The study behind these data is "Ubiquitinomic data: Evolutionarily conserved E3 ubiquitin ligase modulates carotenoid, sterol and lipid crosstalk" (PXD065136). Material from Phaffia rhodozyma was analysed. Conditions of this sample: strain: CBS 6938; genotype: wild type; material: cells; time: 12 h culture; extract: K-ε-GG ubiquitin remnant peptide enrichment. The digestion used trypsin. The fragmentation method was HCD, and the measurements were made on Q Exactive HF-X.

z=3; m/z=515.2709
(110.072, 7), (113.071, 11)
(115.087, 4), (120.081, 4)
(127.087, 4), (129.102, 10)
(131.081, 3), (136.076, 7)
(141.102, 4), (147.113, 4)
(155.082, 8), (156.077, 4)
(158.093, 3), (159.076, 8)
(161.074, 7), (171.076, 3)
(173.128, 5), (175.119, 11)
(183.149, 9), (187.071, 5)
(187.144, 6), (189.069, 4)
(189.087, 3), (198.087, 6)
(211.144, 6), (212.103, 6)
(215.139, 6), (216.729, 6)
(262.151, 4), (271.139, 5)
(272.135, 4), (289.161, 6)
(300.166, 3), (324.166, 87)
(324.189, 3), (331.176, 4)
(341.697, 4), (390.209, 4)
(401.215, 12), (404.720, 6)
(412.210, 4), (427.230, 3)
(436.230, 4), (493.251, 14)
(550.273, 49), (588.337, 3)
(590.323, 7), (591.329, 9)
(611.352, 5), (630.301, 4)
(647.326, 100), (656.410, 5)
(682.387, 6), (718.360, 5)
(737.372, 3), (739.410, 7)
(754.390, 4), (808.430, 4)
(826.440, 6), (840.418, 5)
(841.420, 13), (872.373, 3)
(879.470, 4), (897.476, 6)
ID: TGK(gg)PLAGSAPGGFGGR
Match probability: 99%
Calculated mass: 1542.7903 Da | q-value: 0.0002 | From protein: FOG: RRM domain (A0A0F7STR0) | Protein's organism: Phaffia rhodozyma
Fragment annotation:
  175.119 y1
  289.161 y3
  436.230 y4
  493.251 y5
  550.273 y6
  647.326 y7
  324.166 y7^2+
  718.360 y8
  159.076 b2
  401.215 b3
  611.352 b5
  682.387 b6
  341.697 b6^2+
  739.410 b7
  826.440 b8
  897.476 b9
  158.093 y1-17
  272.135 y3-17
  630.301 y7-17
  808.430 b8-18
  404.720 b8-18^2+
  879.470 b9-18
  131.081 a2
  127.087 internal PG-28
  155.082 internal PG
  183.149 internal PL-28
  211.144 internal PL
  212.103 internal PGG
  300.166 internal GK(gg)
  120.081 immonium F